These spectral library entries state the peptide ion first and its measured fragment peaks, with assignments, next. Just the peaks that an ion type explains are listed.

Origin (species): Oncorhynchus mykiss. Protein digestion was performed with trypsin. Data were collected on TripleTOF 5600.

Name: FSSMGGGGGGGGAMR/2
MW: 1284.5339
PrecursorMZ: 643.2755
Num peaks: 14
207.11 7 a2
219.08 5 int SM
304.13 28 b3-H2O
322.14 9 b3
435.17 7 b4-H2O
474.20 7 y12-NH3++
605.29 19 y7
662.29 14 y8
719.33 26 y9
776.34 38 y10
833.37 100 y11
964.40 17 y12
1051.43 17 y13
1138.46 6 y14
Confidence in the match: 0.99